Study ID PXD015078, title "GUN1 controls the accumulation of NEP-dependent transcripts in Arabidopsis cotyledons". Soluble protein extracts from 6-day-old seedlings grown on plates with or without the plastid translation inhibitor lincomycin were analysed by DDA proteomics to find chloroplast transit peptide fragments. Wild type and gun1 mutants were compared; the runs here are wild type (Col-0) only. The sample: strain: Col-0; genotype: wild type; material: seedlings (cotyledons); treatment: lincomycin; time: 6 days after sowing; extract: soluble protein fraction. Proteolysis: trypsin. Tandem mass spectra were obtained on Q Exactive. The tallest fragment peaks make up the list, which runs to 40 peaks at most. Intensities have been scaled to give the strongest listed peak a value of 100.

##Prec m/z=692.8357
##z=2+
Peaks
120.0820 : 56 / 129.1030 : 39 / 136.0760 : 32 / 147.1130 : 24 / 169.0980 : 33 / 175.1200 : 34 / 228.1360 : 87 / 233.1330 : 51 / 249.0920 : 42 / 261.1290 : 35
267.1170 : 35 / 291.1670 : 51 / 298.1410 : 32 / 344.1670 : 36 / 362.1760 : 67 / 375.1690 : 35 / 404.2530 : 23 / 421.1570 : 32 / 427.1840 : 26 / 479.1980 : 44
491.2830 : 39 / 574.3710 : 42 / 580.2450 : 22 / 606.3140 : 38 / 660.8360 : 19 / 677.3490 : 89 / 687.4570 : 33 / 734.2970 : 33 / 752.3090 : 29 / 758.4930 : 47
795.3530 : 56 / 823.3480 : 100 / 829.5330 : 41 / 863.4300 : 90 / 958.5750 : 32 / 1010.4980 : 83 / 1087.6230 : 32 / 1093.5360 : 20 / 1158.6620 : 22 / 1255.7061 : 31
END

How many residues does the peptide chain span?
It has 13 residues.

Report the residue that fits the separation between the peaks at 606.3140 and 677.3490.
It works out to 71.0350, which fits alanine (A) (residue mass 71.0371).

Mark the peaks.
y1 = 147.1130 | y3 = 291.1670 | y4 = 404.2530 | y5 = 491.2830 | y6 = 606.3140 | y7 = 677.3490 | y8 = 863.4300 | y9 = 1010.4980 | b3 = 228.1360 | b4 = 375.1690 | y1-H2O = 129.1030 | y10-CH4SO = 1093.5360 | precursor-CH4SO++ = 660.8360 | imm. F = 120.0820

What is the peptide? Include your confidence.
- GGIM(+15.99)FWADSIGSK, 99%

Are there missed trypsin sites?
Zero missed sites.

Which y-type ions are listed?
y1, y3, y4, y5, y6, y7, y8 and y9.